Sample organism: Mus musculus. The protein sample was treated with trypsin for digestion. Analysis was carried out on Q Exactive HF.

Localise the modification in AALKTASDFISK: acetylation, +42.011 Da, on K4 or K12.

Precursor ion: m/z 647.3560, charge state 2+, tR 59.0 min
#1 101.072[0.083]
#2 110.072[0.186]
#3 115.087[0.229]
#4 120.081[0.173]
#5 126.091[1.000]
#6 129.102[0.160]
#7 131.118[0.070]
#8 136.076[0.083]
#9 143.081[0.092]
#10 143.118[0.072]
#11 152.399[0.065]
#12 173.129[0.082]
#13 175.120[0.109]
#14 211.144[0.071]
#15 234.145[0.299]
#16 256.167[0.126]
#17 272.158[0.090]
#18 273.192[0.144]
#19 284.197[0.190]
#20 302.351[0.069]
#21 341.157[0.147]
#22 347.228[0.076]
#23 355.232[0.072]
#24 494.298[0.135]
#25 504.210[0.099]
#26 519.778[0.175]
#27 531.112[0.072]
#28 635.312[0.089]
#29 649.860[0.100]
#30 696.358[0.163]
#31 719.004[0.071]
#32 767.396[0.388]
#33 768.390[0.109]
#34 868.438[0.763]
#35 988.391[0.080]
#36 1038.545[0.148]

Answer: K4 (AALK(ac)TASDFISK). The fragment evidence, y2 at 234.145, y7 at 767.396 and y8 at 868.438, agrees with K4 but not with K12.

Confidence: near certain
Interpreted peaks:
115.087 a2
120.081 imm. F
126.091 imm. K(ac)-NH3
129.102 y1-H2O
143.081 b2
143.118 imm. K(ac)
234.145 y2
256.167 b3
272.158 internal K(ac)T
284.197 internal LK(ac)
347.228 y3
355.232 internal ALK(ac)
494.298 y4
519.778 y9²⁺
696.358 y6
767.396 y7
868.438 y8
1038.545 y9